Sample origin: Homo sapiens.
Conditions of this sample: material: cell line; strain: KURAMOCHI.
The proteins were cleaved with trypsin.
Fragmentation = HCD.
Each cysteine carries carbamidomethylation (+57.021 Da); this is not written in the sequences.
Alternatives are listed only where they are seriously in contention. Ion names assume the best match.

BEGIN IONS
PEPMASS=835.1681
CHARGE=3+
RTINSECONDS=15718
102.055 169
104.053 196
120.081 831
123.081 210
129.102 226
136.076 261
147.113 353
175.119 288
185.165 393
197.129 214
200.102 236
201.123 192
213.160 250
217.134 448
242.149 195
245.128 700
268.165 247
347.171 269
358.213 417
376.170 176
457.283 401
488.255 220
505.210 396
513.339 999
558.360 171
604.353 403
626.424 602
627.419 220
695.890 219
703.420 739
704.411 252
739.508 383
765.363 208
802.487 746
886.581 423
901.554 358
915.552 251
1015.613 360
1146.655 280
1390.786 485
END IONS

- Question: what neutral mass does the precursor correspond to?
  Using (m/z − 1.00728) × 3, the mass is 2502.482 Da.

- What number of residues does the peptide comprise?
  Its length is 22 residues.

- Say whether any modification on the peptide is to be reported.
  No, none.

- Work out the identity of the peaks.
  y1+ 147.11; y5+ 513.34; y6+ 626.42; y7+ 739.51; y8+ 886.58; y9+ 1015.61; y10+ 1146.66; y12+ 1390.79; y12++ 695.89; b2+ 213.16; b4+ 457.28; b8+ 915.55; y1-H2O+ 129.10; a2+ 185.17; int. VP 197.13; int. PF-CO 217.13; int. PF 245.13; int. PVA 268.17; int. PFL 358.21; int. PFM 376.17; int. PFME 505.21; int. PFLVF 604.35; int. PFLVFV 703.42; int. PFMEFL 765.36; immonium E 102.06; immonium M 104.05; immonium F 120.08

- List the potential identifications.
  LVPFLVFVVVPFMEFLLPVAVK (0.99)